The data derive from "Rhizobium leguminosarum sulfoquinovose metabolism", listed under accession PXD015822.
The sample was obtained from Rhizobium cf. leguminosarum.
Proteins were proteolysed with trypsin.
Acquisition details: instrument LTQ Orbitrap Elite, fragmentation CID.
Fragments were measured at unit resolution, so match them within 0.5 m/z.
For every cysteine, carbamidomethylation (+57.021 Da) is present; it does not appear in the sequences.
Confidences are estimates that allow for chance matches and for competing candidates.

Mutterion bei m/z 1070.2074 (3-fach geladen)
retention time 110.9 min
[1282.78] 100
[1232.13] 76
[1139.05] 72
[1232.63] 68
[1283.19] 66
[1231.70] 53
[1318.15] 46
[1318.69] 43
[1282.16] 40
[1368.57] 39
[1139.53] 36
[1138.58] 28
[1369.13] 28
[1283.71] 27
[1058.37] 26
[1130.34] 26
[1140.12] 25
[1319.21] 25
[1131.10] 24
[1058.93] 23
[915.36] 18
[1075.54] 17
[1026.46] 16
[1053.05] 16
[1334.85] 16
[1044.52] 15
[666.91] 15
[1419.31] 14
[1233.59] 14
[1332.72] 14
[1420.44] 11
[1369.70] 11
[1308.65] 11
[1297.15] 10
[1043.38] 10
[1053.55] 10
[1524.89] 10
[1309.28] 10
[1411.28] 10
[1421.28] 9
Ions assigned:
y12: 1332.72
y12++: 666.91
y18++: 1026.46
y20++ +QP: 1139.05
y21++ +W: 1232.13
y22++ +T: 1282.16
y23++ +A: 1318.15
y24++ +T: 1368.57
b9-H2O: 915.36
b10-H2O: 1043.38
b10-NH3: 1044.52
b24++ or y23-H2O++: 1308.65
First choice: LGSDTTATWQPLTEFLDRPSISQALEFGK - very likely, 90%
Elemental formula: C144H222N36O47; Bonds covered: 7 of 28; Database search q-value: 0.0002; Residues whose order the peaks leave open: L1-T5, Q10-P11, L12-D17, R18-K29